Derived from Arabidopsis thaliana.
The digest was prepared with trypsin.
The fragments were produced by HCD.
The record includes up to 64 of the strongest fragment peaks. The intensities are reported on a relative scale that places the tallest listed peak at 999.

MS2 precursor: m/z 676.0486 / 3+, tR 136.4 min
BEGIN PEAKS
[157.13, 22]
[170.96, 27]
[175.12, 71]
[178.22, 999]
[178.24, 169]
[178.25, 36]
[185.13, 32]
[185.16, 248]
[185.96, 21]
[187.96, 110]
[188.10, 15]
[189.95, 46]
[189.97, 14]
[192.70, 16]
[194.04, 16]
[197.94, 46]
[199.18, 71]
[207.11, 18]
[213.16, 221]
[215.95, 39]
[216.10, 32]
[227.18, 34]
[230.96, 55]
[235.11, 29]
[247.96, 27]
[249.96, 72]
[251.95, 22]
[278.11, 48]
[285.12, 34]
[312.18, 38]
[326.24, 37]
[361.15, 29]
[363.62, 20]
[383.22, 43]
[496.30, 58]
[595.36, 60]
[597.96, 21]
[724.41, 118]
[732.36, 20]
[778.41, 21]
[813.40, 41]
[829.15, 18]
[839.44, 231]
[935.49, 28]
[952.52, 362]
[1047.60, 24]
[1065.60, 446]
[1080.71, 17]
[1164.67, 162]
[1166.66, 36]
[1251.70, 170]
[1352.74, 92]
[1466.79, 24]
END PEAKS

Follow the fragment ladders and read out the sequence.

Precursor at m/z 676.0486 and 3+, hence neutral mass 2025.124 Da.

Starting from water plus a proton (19.018), the y series reads from the C-terminus:
y1 175.12: +156.10 = R
y2 312.18: +137.06 = H
y3 383.22: +71.04 = A
y4 496.30: +113.08 = L/I
y5 595.36: +99.06 = V
y6 724.41: +129.05 = E
y7 839.44: +115.03 = D
y8 952.52: +113.08 = L/I
y9 1065.60: +113.08 = L/I
y10 1164.67: +99.07 = V
y11 1251.70: +87.03 = S
y12 1352.74: +101.04 = T
y13 1466.79: +114.05 = N
From the last y ion up to MH+: 559.34 = a stretch of undetermined residues

b-ion series, N-terminus onward, starting at 1.007 (a proton):
b2 213.16: +212.15 = a gap that could be L/I + V
b3 326.24: +113.08 = L/I

Joining the ladders at b 326.24 and y 1466.79: 234.11 = a gap that could be A + Y, or F + S, or H + P

So far the sequence reads [212.15]L[234.11]NTSVLLDEVLAHR, with masses in place of the unread parts. L = Leu or Ile.

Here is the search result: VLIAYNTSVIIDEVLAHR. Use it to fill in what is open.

VL weighs 212.152, for the gap of 212.15.
AY weighs 234.100, for the gap of 234.11.
Calculated mass 2025.126 Da; observed 2025.124 Da.

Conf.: 0.99
Peak labels: y1 +R (175.12) | y2 +H (312.18) | y3 +A (383.22) | y4 +L (496.30) | y5 +V (595.36) | y6 +E (724.41) | y7 +D (839.44) | y8 +I (952.52) | y9 +I (1065.60) | y10 +V (1164.67) | y11 +S (1251.70) | y12 +T (1352.74) | y13 +N (1466.79) | b2 +VL (213.16) | b3 +I (326.24) | y8-NH3 (935.49) | a2 (185.16) | internal IA-CO (157.13) | internal IA (185.13) | internal NT-CO (188.10) | internal LI-CO (199.18) | internal AY-CO (207.11) | internal NT (216.10) | internal LI (227.18) | internal AY (235.11) | internal YN (278.11)